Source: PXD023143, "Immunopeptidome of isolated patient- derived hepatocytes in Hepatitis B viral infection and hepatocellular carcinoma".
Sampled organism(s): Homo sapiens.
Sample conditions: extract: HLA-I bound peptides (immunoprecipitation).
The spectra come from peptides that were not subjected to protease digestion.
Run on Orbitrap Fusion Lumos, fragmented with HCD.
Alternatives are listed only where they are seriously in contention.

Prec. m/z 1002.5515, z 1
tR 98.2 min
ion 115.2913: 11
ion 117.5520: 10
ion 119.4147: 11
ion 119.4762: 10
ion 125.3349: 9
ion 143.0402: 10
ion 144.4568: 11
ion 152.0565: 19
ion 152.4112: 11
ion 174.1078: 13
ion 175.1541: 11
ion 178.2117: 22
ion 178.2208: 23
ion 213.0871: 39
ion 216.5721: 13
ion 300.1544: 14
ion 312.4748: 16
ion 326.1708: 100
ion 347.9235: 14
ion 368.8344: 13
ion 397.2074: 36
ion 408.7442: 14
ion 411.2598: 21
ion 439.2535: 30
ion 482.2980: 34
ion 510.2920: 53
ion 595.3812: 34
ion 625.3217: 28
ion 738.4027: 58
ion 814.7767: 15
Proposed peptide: LPDIALDVF
Match confidence: 0.95
Mods: none
Calculated mass: 1001.5433 Da
Share of listed intensity explained: 53%
Bond coverage: 4 of 8
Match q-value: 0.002
Observed mass: 1001.544 Da
Peak annotations:
326.17  b3+
439.25  b4+
510.29  b5+
738.40  b7+
411.26  a4+
482.30  a5+
300.15  DIA internal
397.21  PDIA internal
625.32  PDIALD internal